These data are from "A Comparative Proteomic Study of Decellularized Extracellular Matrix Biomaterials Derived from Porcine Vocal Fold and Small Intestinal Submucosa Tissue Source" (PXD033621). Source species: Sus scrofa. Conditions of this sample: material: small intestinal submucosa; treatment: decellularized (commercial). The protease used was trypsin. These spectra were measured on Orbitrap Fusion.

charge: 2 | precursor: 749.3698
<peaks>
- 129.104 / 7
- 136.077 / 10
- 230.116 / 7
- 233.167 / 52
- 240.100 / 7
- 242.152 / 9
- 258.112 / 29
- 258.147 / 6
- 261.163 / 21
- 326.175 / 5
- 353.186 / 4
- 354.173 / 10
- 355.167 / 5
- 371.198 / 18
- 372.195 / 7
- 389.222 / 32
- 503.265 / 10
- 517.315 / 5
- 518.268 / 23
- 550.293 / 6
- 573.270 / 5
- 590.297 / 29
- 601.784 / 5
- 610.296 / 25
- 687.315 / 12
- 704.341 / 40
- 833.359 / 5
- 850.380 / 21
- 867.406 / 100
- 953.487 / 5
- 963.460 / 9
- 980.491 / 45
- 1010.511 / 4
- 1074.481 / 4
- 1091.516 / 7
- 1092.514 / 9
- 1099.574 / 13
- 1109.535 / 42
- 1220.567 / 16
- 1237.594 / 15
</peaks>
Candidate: FLQEIYNSNNQK, very high
PTMs: none; Calculated monoisotopic mass: 1496.7260 Da; Precursor mass error: -0.6 ppm; Source protein: Fibrinogen gamma chain (FGG, A0A8D1JIK3); Species: Sus scrofa; Order not shown by the fragments: F1-L2, N10-K12
Identified fragments:
* 129.104 = y1-H2O
* 136.077 = imm Y
* 230.116 = internal-QE-CO
* 233.167 = a2
* 240.100 = internal-QE-H2O
* 242.152 = internal-LQ
* 258.112 = internal-QE
* 258.147 = y2-NH3
* 261.163 = b2
* 353.186 = internal-LQE-H2O
* 371.198 = internal-LQE
* 372.195 = b3-NH3
* 389.222 = b3
* 503.265 = y4
* 518.268 = b4
* 573.270 = y5-NH3
* 590.297 = y5
* 610.296 = y10-H2O^2+
* 687.315 = y6-NH3
* 704.341 = y6
* 850.380 = y7-NH3
* 867.406 = y7
* 963.460 = y8-NH3
* 980.491 = y8
* 1092.514 = b9-NH3
* 1109.535 = b9
* 1220.567 = y10-NH3
* 1237.594 = y10